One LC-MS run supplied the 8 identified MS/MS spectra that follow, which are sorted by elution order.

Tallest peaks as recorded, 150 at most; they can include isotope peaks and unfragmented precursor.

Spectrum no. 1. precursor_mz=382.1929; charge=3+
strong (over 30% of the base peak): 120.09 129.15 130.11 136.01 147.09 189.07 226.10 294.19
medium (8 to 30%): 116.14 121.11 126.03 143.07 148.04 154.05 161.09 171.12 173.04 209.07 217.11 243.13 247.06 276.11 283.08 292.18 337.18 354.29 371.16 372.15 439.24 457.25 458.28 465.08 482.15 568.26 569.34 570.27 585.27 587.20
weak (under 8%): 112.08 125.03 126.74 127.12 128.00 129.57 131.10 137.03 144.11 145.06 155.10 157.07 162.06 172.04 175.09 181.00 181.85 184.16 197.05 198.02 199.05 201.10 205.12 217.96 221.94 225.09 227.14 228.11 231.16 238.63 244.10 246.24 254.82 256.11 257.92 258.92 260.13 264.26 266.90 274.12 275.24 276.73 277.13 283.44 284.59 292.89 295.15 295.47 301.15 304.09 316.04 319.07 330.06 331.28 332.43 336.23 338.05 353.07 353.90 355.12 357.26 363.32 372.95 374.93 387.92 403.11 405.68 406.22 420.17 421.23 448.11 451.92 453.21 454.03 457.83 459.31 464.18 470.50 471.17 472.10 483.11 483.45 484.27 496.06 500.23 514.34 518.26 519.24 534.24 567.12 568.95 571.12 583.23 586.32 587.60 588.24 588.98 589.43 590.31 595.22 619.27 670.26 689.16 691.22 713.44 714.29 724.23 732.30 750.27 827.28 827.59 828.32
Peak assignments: y1 +K (147.09), y2 +F (294.19), y3 +Y (457.25), y4 +Q (585.27), y5 +K (713.44), b2 +TS (189.07), y1-18 (129.15), y2-18 (276.11), y3-18 (439.24), b2-18 (171.12), a2 (161.09), F immonium (120.09), Y immonium (136.01)
Plausible peptides:
  TSENKQYFK (98%)

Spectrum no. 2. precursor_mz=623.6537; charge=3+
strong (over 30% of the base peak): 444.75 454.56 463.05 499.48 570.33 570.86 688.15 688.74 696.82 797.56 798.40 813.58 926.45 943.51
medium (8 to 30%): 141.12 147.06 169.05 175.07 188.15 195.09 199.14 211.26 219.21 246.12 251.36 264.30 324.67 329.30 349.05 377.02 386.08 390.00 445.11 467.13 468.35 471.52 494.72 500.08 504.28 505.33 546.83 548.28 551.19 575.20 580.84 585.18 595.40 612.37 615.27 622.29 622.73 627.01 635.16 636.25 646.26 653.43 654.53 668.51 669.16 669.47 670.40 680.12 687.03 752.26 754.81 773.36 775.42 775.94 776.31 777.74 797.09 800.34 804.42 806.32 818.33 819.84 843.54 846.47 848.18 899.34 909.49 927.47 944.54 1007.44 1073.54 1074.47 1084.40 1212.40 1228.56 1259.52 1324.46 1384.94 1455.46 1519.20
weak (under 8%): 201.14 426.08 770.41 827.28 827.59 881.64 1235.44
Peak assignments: y1 +R (175.07), y2 +A (246.12), y3^2 +E (188.15), y4 +E (504.28), y6 +AL (688.15), y7 +S (775.42), y8 +A (846.47), y9 +P (943.51), b3 +DRN (386.08), b4 +L (499.48), b5 +A (570.33), b6 +V (669.47), b7 +Q (797.56), b8 +E (926.45), b10^2 +PA (548.28), b12^2 +SA (627.01), b16^2 (848.18), b12-17 (1235.44), b6 iso1 (670.40), b8 iso1 (927.47), y9 iso1 (944.54)
Plausible peptides:
  DRNLAVQEPASALEEAR (99%)

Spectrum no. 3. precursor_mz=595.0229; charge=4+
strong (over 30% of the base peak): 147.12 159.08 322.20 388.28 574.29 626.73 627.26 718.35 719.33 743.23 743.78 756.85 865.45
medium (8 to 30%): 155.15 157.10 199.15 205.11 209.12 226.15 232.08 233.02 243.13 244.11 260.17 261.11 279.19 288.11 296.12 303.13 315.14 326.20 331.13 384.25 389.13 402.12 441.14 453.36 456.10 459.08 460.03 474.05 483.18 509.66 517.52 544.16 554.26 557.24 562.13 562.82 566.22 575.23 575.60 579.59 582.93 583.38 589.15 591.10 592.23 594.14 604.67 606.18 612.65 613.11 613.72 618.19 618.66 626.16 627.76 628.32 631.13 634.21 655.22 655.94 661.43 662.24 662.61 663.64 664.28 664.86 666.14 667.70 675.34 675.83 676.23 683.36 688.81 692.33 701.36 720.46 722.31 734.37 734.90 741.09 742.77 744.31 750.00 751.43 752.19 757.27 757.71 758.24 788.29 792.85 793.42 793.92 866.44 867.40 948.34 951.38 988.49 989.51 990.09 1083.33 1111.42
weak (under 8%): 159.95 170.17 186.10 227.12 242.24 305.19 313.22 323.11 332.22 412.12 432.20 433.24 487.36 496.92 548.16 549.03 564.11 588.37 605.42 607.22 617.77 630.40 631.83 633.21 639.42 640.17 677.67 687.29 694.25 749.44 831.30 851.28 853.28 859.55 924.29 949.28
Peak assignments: y1 +K (147.12), y2 +L (260.17), y3 +A (331.13), y4 +G (388.28), y5 +W (574.29), y6 +S (661.43), y7 +G (718.35), y8 +F (865.45), y13^2 (749.44), y14^2 +S (792.85), y17^2 +C[Carbamidomethyl]AC[Carbamidomethyl] (988.49), b4 (402.12), b6 +C[Carbamidomethyl]A (633.21), b11^2 (626.73), b12^2 +P (675.34), b13^2 +Y (756.85), y2-18 (242.24), y2-17 (243.13), y3-18 (313.22), b11-18^2 (617.77), b5 or b10^2 (562.13), y4 iso1 (389.13), y5 iso1 (575.23), y6 iso1 (662.24), y7 iso1 (719.33), y8 iso1 (866.44)
Plausible peptides:
  GTDKC[Carbamidomethyl]AC[Carbamidomethyl]SSREPYFGSWGALK (99%)

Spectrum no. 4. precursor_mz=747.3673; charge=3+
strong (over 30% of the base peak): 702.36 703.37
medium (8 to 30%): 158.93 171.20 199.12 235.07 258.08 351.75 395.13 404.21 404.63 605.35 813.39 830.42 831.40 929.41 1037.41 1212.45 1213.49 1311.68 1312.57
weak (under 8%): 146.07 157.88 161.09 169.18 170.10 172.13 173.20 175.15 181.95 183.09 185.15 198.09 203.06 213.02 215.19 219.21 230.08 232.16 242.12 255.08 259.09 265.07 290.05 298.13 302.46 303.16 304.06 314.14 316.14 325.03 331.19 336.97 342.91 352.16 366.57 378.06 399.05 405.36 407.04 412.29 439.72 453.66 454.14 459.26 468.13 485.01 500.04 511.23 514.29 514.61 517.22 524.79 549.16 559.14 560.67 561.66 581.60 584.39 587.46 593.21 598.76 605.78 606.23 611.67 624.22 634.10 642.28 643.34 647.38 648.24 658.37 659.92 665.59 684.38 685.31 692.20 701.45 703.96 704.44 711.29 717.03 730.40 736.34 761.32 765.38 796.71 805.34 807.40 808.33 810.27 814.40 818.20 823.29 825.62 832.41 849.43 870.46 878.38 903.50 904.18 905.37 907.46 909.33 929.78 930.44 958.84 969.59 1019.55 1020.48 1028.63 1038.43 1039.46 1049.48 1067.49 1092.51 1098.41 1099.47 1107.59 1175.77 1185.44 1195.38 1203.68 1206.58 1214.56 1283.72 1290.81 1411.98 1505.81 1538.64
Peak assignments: y1 +R (175.15), y2 +G (232.16), y3 +Y (395.13), y5 +PL (605.35), y6 +P (702.36), y6^2 (351.75), y7 +Q (830.42), y8 +V (929.41), y9 +V (1028.63), b2 +WA (258.08), b6 (736.34), b7 +S (823.29), b11 (1212.45), b12 +V (1311.68), b14 +VQ (1538.64), y7-17 (813.39), a2 (230.08), a10 (1037.41), W immonium (158.93), y6 iso1 (703.37), y7-17 iso1 (814.40), y7 iso1 (831.40), b11 iso1 (1213.49), b12 iso1 (1312.57)
Plausible peptides:
  WAEDPHSQGGFVVQPPLYGR (99%)

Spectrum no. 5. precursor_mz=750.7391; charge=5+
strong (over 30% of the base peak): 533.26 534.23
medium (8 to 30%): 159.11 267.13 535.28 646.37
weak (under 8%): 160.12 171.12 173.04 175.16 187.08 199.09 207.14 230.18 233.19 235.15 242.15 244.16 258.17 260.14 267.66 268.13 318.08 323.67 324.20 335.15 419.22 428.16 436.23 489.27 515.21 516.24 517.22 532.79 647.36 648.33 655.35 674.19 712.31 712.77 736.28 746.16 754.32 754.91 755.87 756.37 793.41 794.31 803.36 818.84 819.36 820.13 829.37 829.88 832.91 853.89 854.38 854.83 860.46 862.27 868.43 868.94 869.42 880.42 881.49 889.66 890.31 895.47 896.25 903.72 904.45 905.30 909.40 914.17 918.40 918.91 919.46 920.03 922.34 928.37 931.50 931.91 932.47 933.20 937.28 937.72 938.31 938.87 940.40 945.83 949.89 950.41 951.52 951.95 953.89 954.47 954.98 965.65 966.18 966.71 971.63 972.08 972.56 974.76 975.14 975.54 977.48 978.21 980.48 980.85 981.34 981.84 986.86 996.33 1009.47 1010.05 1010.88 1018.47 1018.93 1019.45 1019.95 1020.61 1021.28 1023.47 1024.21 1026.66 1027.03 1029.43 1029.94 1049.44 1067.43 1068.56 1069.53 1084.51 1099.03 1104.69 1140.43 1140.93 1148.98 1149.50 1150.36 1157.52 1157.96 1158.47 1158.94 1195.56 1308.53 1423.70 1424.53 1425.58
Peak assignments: y1 +R (175.16), y2 +C[Carbamidomethyl] (335.15), y3 +T (436.23), y4 +P (533.26), y4^2 (267.13), y5 +L (646.37), y6 +F (793.41), y7 +S (880.42), b2 +AT (173.04), b7 (803.36), b8 +T (904.45), b9 +Y (1067.43), b16^2 (918.40), b17^2 +A (953.89), b18^2 +E (1018.47), b20^2 +C[Carbamidomethyl]T (1148.98), y4-18 (515.21), y4-17 (516.24), W immonium (159.11), y4-17 iso1 (517.22), y4 iso1 (534.23), y5 iso1 (647.36), y6 iso1 (794.31), y7 iso1 (881.49), b8 iso1 (905.30), b9 iso1 (1068.56)
Plausible peptides:
  ATFGC[Carbamidomethyl]HETYKLDGPEEAEC[Carbamidomethyl]TKTGTWSFLPTC[Carbamidomethyl]R (99%)

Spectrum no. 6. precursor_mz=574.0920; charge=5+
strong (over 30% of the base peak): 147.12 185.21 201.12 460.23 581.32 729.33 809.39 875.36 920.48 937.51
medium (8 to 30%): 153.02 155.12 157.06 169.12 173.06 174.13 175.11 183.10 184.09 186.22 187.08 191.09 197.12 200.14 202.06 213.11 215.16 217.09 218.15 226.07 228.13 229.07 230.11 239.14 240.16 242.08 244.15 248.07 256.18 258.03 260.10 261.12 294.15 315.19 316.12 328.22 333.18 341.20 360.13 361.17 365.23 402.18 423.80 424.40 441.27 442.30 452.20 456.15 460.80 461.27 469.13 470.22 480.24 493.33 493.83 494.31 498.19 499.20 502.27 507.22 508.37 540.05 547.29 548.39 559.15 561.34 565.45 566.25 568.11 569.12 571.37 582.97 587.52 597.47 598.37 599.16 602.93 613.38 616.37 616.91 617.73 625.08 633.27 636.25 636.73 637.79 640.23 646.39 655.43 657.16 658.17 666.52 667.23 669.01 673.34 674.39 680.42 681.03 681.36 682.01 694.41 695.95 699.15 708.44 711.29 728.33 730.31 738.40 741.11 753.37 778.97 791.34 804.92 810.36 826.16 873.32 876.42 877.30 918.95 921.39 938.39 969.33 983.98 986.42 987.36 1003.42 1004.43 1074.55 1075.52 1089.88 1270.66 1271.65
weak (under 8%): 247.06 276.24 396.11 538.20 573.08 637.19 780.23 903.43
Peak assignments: y1 +K (147.12), y2 +L (260.10), y3 +T (361.17), y4 +H (498.19), y5 +D (613.38), y6 +D (728.33), y7 +F (875.36), y8 +Q (1003.42), y9 +A (1074.55), y9^2 (538.20), y11 +PV (1270.66), b3 +NSM (333.18), b6 +IKV (673.34), y4-18 (480.24), y6-17 (711.29), y8-17 (986.42), b7-17 (753.37), b6 iso1 (674.39), y7 iso1 (876.42), y8 iso1 (1004.43), y9 iso1 (1075.52), y11 iso1 (1271.65)
Plausible peptides:
  NSMIKVPMMSSVKYPVAQFDDHTLK (99%)

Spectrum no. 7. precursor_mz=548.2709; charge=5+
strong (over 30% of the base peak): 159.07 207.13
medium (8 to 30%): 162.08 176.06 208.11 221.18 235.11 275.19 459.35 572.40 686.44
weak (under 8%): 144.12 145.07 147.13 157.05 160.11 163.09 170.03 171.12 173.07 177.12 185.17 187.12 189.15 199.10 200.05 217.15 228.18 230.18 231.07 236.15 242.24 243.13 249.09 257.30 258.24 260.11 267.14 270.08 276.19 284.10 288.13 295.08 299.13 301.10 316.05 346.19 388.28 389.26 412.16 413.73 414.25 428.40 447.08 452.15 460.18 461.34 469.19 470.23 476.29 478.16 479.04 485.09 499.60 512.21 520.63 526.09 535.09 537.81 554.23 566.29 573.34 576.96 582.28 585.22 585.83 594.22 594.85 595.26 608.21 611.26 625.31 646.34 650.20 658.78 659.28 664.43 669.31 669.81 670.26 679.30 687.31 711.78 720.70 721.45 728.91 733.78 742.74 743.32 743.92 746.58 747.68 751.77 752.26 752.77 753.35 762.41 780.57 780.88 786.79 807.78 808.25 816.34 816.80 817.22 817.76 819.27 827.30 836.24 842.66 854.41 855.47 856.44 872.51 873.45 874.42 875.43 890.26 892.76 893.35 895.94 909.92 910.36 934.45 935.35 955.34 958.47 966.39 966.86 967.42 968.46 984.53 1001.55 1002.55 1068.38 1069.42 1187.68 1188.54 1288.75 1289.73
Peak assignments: y1 +K (147.13), y2 +K (275.19), y3 +I (388.28), y4 +A (459.35), y5 +L (572.40), y6 +N (686.44), y7 +W (872.51), y8 +E (1001.55), b2 +SF (235.11), y4-18^2 (221.18), a2 (207.13), W immonium (159.07), y3 iso1 (389.26), y4 iso1 (460.18), y6 iso1 (687.31), y7 iso1 (873.45), y8 iso1 (1002.55)
Plausible peptides:
  SFFTDDDKQDHLTWEWNLAIKK (99%)

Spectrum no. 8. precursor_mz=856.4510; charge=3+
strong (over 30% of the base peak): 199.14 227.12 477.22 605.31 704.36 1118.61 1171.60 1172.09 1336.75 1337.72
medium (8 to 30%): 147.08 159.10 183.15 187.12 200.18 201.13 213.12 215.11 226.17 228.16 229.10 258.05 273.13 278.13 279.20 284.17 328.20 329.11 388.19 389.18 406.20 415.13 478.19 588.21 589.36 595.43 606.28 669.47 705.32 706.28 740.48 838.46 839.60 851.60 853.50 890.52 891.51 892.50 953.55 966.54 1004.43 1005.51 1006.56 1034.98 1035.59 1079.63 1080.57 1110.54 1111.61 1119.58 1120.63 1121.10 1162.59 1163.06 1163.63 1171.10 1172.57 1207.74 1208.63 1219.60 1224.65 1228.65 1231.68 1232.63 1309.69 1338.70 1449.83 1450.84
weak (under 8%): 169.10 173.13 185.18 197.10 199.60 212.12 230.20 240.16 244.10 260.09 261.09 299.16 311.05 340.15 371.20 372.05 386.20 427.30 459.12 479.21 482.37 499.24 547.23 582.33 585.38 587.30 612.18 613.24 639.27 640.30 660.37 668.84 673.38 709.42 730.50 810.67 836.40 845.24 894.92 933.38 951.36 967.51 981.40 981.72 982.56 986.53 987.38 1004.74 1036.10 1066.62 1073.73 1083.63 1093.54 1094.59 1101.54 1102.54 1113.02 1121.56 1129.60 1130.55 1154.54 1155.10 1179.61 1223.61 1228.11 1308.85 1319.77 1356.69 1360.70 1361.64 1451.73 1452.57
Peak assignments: y1 +K (147.08), y2 +M (278.13), y3 +Q (406.20), y4 +A (477.22), y5 +Q (605.31), y6 +V (704.36), y7 +W (890.52), y8 +N (1004.43), y9 +N (1118.61), y10 +I (1231.68), y11 +E (1360.70), y17^2 (1034.98), y20^2 +TGN (1171.10), b2 +IL (227.12), b3 +T (328.20), b5 +GN (499.24), b8 +PRV (851.60), b9 +D (966.54), b10 +L (1079.63), b11 +Q (1207.74), b12 +E (1336.75), b12^2 (668.84), b13 +I (1449.83), y2-18 (260.09), y3-18 (388.19), y3-17 (389.18), y5-18 (587.30), y9-17 (1101.54), b11-18^2 (595.43), a2 (199.14), W immonium (159.10), y4 iso1 (478.19), y5 iso1 (606.28), y6 iso1 (705.32), y7 iso1 (891.51), b9 iso1 (967.51), b10 iso1 (1080.57), y9-17 iso1 (1102.54), y9 iso1 (1119.58), b11 iso1 (1208.63), b12 iso1 (1337.72), y11 iso1 (1361.64), b13 iso1 (1450.84)
Plausible peptides:
  ILTGNPRVDLQEINNWVQAQMK (99%)

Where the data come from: This sample is of Mus musculus origin. Cleavage enzyme: trypsin. The fragment scans are low resolution (about ±0.5 m/z).